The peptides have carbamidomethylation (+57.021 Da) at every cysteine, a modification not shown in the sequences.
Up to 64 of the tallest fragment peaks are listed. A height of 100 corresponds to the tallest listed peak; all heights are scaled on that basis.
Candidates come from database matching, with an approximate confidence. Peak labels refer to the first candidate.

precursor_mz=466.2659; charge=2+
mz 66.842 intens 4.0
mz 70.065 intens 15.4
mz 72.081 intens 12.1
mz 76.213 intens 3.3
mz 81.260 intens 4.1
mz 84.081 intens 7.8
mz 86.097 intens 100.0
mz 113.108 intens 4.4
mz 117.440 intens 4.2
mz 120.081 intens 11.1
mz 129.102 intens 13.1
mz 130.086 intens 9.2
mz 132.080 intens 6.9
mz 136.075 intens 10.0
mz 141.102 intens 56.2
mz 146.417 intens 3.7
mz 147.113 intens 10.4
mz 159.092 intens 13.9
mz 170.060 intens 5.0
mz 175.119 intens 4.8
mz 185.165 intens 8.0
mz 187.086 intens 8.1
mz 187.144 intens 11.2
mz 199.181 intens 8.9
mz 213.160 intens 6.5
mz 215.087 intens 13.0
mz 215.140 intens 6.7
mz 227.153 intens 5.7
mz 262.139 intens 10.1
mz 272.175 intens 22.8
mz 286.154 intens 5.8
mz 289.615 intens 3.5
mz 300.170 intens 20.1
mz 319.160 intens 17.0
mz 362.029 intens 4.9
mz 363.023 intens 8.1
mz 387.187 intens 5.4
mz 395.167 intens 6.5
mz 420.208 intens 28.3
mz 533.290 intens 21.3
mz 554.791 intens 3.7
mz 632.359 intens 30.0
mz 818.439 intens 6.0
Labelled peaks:
mz,ion
72.081,Imm-V
84.081,Imm-K-NH3
86.097,Imm-L/I
129.102,y(1)-H2O
130.086,y(1)-NH3
147.113,y(1)
159.092,Imm-W
185.165,internal VL-CO
187.144,internal LT-CO
213.160,internal VL
215.140,internal LT
262.139,y(2)
272.175,a(2)
286.154,internal WV
300.170,b(2)
319.160,y(3)
387.187,internal LTGD
420.208,y(4)
533.290,y(5)
632.359,y(6)
818.439,y(7)
Best candidate: IWVLTGDK, probability 98%
PTMs: none | Formula: C44H70N10O12 | Theoretical neutral mass: 930.5175 Da | Share of listed intensity explained: 65% | Backbone bonds with an ion: 7 of 7 | Order not shown by the fragments: none

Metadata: The study's record names Bos taurus and Mus musculus. Recorded for this sample: material: retina serial section; section number: 1. Proteins were cut into peptides with trypsin. Fragmentation: HCD; instrument: Q Exactive HF.